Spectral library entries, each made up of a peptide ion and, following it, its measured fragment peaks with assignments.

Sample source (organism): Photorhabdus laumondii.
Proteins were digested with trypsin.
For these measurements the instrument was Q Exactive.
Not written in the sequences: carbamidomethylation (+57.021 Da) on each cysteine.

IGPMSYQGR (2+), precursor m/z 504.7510
70.066 -> I=54 P immonium
72.082 -> I=10
74.061 -> I=2
84.045 -> I=2 Q-NH3 immonium
84.082 -> I=4
86.097 -> I=100 L/I immonium
88.040 -> I=1
101.071 -> I=2 Q immonium
102.056 -> I=3
104.053 -> I=11 M immonium
110.072 -> I=5
115.087 -> I=2
120.081 -> I=3
127.087 -> I=16 int. GP-CO
129.103 -> I=6
130.086 -> I=2
136.076 -> I=16 Y immonium
143.082 -> I=3
143.118 -> I=6 a2
147.113 -> I=3
153.102 -> I=12 b2-H2O
155.082 -> I=21 int. GP
157.134 -> I=9
158.093 -> I=2 y1-NH3
171.113 -> I=10 b2
173.128 -> I=2
175.119 -> I=9 y1
185.129 -> I=7
191.085 -> I=2
201.106 -> I=25 int. PM-CO
207.114 -> I=1
229.101 -> I=13 int. PM
232.141 -> I=11 y2
235.145 -> I=2
258.126 -> I=2
268.165 -> I=7 b3
286.122 -> I=3 int. GPM
316.132 -> I=3 int. PMS
317.195 -> I=2
323.208 -> I=4
355.144 -> I=1
360.199 -> I=7 y3
373.149 -> I=2 int. GPMS
410.692 -> I=7 y7-H2O 2+
419.698 -> I=69 y7 2+
439.204 -> I=5 y8-H2O 2+
446.235 -> I=2
448.208 -> I=12 y8 2+
486.261 -> I=1
487.249 -> I=3
523.263 -> I=18 y4
545.306 -> I=2
592.285 -> I=2 y5-H2O
610.295 -> I=74 y5
635.324 -> I=2
660.334 -> I=6
697.373 -> I=3
723.319 -> I=2 y6-H2O
741.335 -> I=42 y6
823.400 -> I=8
838.388 -> I=15 y7
878.391 -> I=2 y8-NH3
894.440 -> I=4
895.410 -> I=39 y8
Estimated confidence: secure

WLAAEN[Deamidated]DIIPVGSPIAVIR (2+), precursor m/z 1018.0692
143.082 -> I=2 int. AA
159.092 -> I=7 W immonium
175.119 -> I=5 y1
185.129 -> I=2 int. LA
200.143 -> I=2
201.087 -> I=2 int. AE
255.149 -> I=5
272.130 -> I=3 int. AAE
272.176 -> I=20 a2
283.144 -> I=2
288.203 -> I=3 y2
300.171 -> I=18 b2
326.187 -> I=2
344.146 -> I=3 int. N[Deamidated]DI
354.181 -> I=2
360.104 -> I=2 int. EN[Deamidated]D
371.208 -> I=17 b3
385.208 -> I=3 int. LAAE
387.271 -> I=2 y3
414.251 -> I=2 a4
427.183 -> I=2
431.141 -> I=2 int. AEN[Deamidated]D
442.246 -> I=5 b4
457.230 -> I=2 int. N[Deamidated]DII
458.203 -> I=2
458.306 -> I=2 y4
500.252 -> I=2
502.178 -> I=4
543.296 -> I=3 a5
544.226 -> I=2
554.263 -> I=2
571.290 -> I=5 b5
586.272 -> I=2
587.267 -> I=2
597.248 -> I=2
615.261 -> I=5
627.310 -> I=2
629.315 -> I=2
657.310 -> I=2
668.446 -> I=6 y6
728.347 -> I=4
755.477 -> I=3 y7
783.330 -> I=2 b7-H2O
784.320 -> I=3 b7-NH3
801.342 -> I=5 b7
812.500 -> I=12 y8
869.408 -> I=2
883.403 -> I=2
886.429 -> I=2 a8
896.415 -> I=2 b8-H2O
911.580 -> I=2
914.427 -> I=6 b8
975.502 -> I=2
991.614 -> I=2
1008.622 -> I=100 y10
1027.511 -> I=4 b9
1121.706 -> I=20 y11
1234.791 -> I=11 y12
1349.822 -> I=6 y13
1464.846 -> I=17 y14
1575.881 -> I=1 y15-H2O
1593.892 -> I=10 y15
1664.932 -> I=6 y16
1735.965 -> I=7 y17
Estimated confidence: secure

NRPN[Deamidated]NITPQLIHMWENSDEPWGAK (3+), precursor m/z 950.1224
215.139 -> I=12 int. IT
218.150 -> I=10 y2
226.119 -> I=29 int. PQ
254.125 -> I=12 b2-NH3
269.107 -> I=13 int. HM
271.151 -> I=18 b2
275.171 -> I=27 y3
339.203 -> I=16 int. PQL
406.206 -> I=10 b7 2+
421.172 -> I=13
456.318 -> I=30
483.231 -> I=30 b4
502.230 -> I=10 y9 2+
518.763 -> I=21 b9 2+
520.240 -> I=16
525.268 -> I=10
558.304 -> I=70 y5
575.305 -> I=33 b10 2+
631.848 -> I=10 b11 2+
669.337 -> I=12 y6-H2O
686.380 -> I=14
687.347 -> I=32 y6
700.376 -> I=88 b12 2+
710.361 -> I=14 b6
765.896 -> I=43 b13 2+
793.839 -> I=44 y13 2+
800.891 -> I=13
811.406 -> I=64 b7
836.410 -> I=11
858.934 -> I=17 b14 2+
886.931 -> I=18
889.403 -> I=12 y8
923.458 -> I=23 b15 2+
944.453 -> I=37 parent-NH3 3+
960.466 -> I=31
980.483 -> I=11 b16 2+
990.522 -> I=12
1003.446 -> I=27 y9
1017.011 -> I=19
1019.485 -> I=14 y17 2+
1036.518 -> I=31 b9
1081.514 -> I=35 b18 2+
1121.593 -> I=13 a10
1129.569 -> I=42
1132.495 -> I=37 y10
1146.031 -> I=48 b19 2+
1149.603 -> I=41 b10
1160.581 -> I=20
1161.579 -> I=37
1234.694 -> I=23 a11
1242.661 -> I=16
1243.663 -> I=32
1247.610 -> I=21
1248.614 -> I=43
1262.688 -> I=100 b11
1289.613 -> I=10 y22 2+
1318.572 -> I=80 y11
1356.749 -> I=13
1360.692 -> I=13
1361.696 -> I=31
1399.755 -> I=10 b12
1449.613 -> I=60 y12
1457.794 -> I=19
1586.672 -> I=38 y13
Estimated confidence: probable
Close rivals: NRPNN[Deamidated]ITPQLIHMWENSDEPWGAK	outside chance

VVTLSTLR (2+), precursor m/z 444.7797
70.066 -> I=6
72.082 -> I=98 V immonium
73.048 -> I=4
74.061 -> I=3 T immonium
84.045 -> I=1
84.082 -> I=2
86.097 -> I=30 L/I immonium
91.058 -> I=1
110.072 -> I=2
113.072 -> I=2
120.081 -> I=3
129.103 -> I=3
130.087 -> I=2
131.082 -> I=4
143.118 -> I=1
147.113 -> I=3
149.045 -> I=2
158.092 -> I=2 y1-NH3
159.077 -> I=4
167.056 -> I=1
171.149 -> I=100 a2
173.129 -> I=6 int. VT-CO
175.119 -> I=11 y1
183.113 -> I=1 int. VT-H2O
187.144 -> I=14 int. TL-CO
197.129 -> I=1 int. TL-H2O
199.144 -> I=38 b2
201.124 -> I=6 int. VT
215.139 -> I=7 int. TL
243.135 -> I=2
254.150 -> I=2
260.198 -> I=2
271.177 -> I=2 y2-NH3
282.182 -> I=5 b3-H2O
284.161 -> I=1
288.201 -> I=2 y2
300.193 -> I=5 b3
334.108 -> I=2
336.706 -> I=3 y6-H2O 2+
341.019 -> I=4
359.029 -> I=14
367.271 -> I=1
385.210 -> I=1
386.241 -> I=6 y7-H2O 2+
387.272 -> I=1
389.252 -> I=3 y3
400.240 -> I=2
435.773 -> I=3 parent-H2O 2+
442.278 -> I=4
459.258 -> I=2 y4-NH3
476.284 -> I=29 y4
488.319 -> I=8
589.368 -> I=17 y5
599.351 -> I=2
602.354 -> I=1
617.363 -> I=11
646.391 -> I=4
672.406 -> I=3 y6-H2O
673.394 -> I=2 y6-NH3
690.415 -> I=92 y6
700.400 -> I=3
730.445 -> I=4
771.475 -> I=2 y7-H2O
789.484 -> I=8 y7
Estimated confidence: secure

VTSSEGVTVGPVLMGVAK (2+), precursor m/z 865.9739
129.098 -> I=6
147.108 -> I=6
171.108 -> I=11
173.124 -> I=10
183.108 -> I=8
201.118 -> I=16
218.144 -> I=9
243.128 -> I=9
244.160 -> I=27
270.138 -> I=12
274.097 -> I=5
284.190 -> I=8
286.097 -> I=6
300.149 -> I=8
314.165 -> I=12
343.235 -> I=5
357.170 -> I=8
361.135 -> I=6 int. SSEG
371.192 -> I=12
374.240 -> I=18 y4
385.201 -> I=9
387.149 -> I=6
405.162 -> I=6 int. TSSE
413.241 -> I=7
432.209 -> I=6
442.186 -> I=5
456.274 -> I=5
460.204 -> I=6
470.262 -> I=8
484.276 -> I=16
486.216 -> I=7 b5-H2O
504.232 -> I=6 b5
505.282 -> I=15 y5
525.230 -> I=11
533.257 -> I=7 a6
543.241 -> I=17 b6-H2O
561.253 -> I=17 b6
618.364 -> I=17 y6
624.298 -> I=7
632.326 -> I=6 a7
642.310 -> I=9 b7-H2O
644.288 -> I=7
654.364 -> I=9
660.322 -> I=9 b7
743.356 -> I=15 b8-H2O
761.367 -> I=5 b8
775.362 -> I=5
814.487 -> I=24 y8
842.428 -> I=5 b9-H2O
871.507 -> I=100 y9
903.492 -> I=5
904.384 -> I=5
970.576 -> I=32 y10
1018.521 -> I=14
1027.555 -> I=5
1071.624 -> I=77 y11
1147.564 -> I=20
1170.693 -> I=11 y12
1227.714 -> I=32 y13
1246.632 -> I=9
1317.669 -> I=7
1356.756 -> I=8 y14
1446.714 -> I=5
1530.821 -> I=5 y16
Estimated confidence: secure